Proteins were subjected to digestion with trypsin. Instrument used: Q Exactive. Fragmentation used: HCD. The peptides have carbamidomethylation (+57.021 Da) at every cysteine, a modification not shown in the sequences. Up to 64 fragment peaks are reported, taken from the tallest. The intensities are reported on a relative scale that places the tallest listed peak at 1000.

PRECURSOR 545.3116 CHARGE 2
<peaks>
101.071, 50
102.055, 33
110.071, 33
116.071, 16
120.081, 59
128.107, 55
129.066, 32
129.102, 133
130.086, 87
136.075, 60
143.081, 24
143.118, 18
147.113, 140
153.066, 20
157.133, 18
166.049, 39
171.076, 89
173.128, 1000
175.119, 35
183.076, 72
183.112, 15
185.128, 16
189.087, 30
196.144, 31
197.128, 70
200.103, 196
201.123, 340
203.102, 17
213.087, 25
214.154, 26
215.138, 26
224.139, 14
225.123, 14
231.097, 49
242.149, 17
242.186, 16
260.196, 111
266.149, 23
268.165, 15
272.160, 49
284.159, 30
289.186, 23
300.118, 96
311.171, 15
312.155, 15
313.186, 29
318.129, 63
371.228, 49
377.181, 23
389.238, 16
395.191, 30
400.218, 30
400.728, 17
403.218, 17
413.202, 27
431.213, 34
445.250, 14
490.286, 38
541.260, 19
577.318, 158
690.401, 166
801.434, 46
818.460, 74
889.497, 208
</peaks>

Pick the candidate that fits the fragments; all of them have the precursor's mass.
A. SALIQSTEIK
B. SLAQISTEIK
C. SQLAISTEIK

B fits best. How many b and y ions match? 7 for A, 12 for B and 7 for C.

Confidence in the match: 99%
Explained peaks:
Imm-Q: 101.071
Imm-E: 102.055
y1-H2O: 129.102
y1-NH3: 130.086
y1: 147.113
internal-LA-CO: 157.133
internal-ST-H2O: 171.076
a2: 173.128
b2-H2O: 183.112
internal-LA: 185.128
internal-ST: 189.087
internal-AQ: 200.103
b2: 201.123
internal-TE-CO: 203.102
internal-TE-H2O: 213.087
internal-QI-CO: 214.154
internal-TE: 231.097
internal-QI: 242.149
y2-H2O: 242.186
y2: 260.196
b3: 272.160
internal-STE-H2O: 300.118
internal-LAQ: 313.186
internal-STE: 318.129
y3-H2O: 371.228
y3: 389.238
b4: 400.218
y7-H2O++: 400.728
internal-ISTE: 431.213
y8++: 445.250
y4: 490.286
y5: 577.318
y6: 690.401
y7-NH3: 801.434
y7: 818.460
y8: 889.497